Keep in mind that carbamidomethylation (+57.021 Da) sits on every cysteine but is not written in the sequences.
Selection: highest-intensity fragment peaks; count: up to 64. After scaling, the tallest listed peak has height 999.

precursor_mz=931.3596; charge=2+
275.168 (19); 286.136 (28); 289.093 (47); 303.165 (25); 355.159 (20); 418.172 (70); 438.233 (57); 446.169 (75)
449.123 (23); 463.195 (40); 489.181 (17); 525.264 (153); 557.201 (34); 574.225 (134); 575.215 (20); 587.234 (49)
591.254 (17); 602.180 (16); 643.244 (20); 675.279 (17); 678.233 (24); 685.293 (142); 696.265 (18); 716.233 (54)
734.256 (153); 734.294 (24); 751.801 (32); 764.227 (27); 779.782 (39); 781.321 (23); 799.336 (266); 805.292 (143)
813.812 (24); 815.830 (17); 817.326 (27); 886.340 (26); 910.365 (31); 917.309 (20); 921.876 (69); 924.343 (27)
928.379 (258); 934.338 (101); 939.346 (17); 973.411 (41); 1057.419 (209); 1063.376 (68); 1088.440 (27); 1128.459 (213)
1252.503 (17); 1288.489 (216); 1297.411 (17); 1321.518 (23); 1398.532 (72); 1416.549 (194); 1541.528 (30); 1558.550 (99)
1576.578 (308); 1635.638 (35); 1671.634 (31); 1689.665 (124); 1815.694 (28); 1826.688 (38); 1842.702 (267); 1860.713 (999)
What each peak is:
275.168	y2 +QK
438.233	y3 +Y
525.264	y4 +S
685.293	y5 +C
799.336	y6 +N
928.379	y7 +E
1057.419	y8 +E
1128.459	y9 +A
1288.489	y10 +C
1416.549	y11 +Q
1576.578	y12 +C
1689.665	y13 +L
286.136	b3 +GDL
446.169	b4 +C
574.225	b5 +Q
734.256	b6 +C
805.292	b7 +A
934.338	b8 +E
1063.376	b9 +E
781.321	y6-H2O
910.365	y7-H2O
1398.532	y11-H2O
1558.550	y12-H2O
779.782	y12-H2O++
1671.634	y13-H2O
557.201	b5-NH3
917.309	b8-NH3
418.172	a4
289.093	int(CQ)
449.123	int(CQC)
Plausible peptides:
- GDLCQCAEENCSYQK [99%]
Chemical formula: C72H112N22O30S3
Monoisotopic mass: 1860.7077 Da
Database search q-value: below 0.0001
Neutral mass: 1860.705 Da
Looks chimeric with: ETQYSYDGVTEHCDR, 2+, precursor 930.38. Ions: y4 587.234, y6 817.326, y8 973.411, y9 1088.440

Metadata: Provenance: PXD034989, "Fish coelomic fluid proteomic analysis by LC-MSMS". The protein sample was treated with trypsin for digestion. Note that the instrument was timsTOF Pro.